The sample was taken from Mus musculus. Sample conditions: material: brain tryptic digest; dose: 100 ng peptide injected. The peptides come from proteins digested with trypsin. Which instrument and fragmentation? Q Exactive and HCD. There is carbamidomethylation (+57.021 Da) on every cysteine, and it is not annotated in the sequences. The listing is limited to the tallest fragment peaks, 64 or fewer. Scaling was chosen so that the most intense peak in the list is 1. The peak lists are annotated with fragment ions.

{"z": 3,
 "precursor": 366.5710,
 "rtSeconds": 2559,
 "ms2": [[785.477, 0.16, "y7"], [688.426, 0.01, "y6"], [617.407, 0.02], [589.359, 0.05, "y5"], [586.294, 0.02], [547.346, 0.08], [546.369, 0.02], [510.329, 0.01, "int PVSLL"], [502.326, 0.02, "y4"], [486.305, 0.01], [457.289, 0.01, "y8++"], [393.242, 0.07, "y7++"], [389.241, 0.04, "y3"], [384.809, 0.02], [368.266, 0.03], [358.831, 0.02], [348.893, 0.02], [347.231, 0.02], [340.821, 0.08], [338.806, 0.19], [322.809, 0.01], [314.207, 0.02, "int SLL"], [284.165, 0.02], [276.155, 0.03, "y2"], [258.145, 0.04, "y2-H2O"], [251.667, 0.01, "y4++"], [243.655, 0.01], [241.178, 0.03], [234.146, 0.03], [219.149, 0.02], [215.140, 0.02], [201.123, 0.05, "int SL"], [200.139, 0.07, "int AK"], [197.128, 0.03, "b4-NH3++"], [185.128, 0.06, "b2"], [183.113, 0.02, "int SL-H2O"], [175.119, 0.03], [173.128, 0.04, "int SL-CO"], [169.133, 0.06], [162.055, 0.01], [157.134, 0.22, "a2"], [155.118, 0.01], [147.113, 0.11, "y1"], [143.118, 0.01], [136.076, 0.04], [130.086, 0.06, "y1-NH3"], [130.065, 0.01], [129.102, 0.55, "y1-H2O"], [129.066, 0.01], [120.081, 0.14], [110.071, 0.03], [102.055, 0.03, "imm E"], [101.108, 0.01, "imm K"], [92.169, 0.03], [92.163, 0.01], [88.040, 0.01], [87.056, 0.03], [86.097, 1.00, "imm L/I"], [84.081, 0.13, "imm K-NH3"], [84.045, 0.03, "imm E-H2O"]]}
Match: IAKPVSLLEK
How sure: very strong, 99%
Modifications: none
Formula: C51H92N12O14
Precursor error: +5.1 ppm
Cleavages seen: 8 of 9
Source protein: Myc box-dependent-interacting protein 1 (Bin1, O08539)
Residues: 171-180
Organism: Mus musculus
Residues the ladder does not order: I1-A2